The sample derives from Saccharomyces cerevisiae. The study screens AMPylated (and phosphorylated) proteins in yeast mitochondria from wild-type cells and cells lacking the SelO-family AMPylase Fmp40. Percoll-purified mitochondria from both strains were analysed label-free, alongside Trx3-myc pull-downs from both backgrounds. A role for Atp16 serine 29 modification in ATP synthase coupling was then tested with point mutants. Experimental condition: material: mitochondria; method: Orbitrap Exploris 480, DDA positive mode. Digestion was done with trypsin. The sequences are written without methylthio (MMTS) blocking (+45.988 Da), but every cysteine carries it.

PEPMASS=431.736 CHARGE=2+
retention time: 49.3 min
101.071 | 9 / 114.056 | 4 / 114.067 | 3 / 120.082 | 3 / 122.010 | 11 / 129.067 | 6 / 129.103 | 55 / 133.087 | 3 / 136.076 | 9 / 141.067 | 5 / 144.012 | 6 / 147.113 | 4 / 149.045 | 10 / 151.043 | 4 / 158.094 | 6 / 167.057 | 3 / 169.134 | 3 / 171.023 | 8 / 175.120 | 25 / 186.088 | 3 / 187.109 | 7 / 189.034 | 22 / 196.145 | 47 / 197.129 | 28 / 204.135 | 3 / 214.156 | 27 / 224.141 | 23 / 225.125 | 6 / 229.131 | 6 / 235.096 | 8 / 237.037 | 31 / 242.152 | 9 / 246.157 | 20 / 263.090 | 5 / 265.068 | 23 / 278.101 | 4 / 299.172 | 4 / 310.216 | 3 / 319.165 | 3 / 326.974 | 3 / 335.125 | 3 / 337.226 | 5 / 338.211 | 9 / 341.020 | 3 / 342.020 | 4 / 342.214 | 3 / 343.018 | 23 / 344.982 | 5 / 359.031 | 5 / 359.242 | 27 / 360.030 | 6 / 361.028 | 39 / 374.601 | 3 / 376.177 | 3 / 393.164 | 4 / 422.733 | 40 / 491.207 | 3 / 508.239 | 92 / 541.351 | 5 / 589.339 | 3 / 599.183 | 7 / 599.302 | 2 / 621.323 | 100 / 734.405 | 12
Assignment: QLLCLAR (confidence 99%)
Formula: C36H67N11O9S2
Calculated mass: 861.4565 Da
Share of listed intensity explained: 51%
Order not fixed by the main ion series: none
Peak identities: 101.071 = a(1); 158.094 = y(1)-NH3; 175.120 = y(1); 214.156 = a(2); 224.141 = b(2)-H2O; 225.125 = b(2)-NH3; 229.131 = y(2)-NH3; 235.096 = internal-LC-CO; 242.152 = b(2); 246.157 = y(2); 263.090 = internal-LC; 337.226 = b(3)-H2O; 338.211 = b(3)-NH3; 342.214 = y(3)-NH3; 359.242 = y(3); 376.177 = internal-LLC; 422.733 = precursor-H2O++; 491.207 = y(4)-NH3; 508.239 = y(4); 599.302 = b(5)-H2O; 621.323 = y(5); 734.405 = y(6)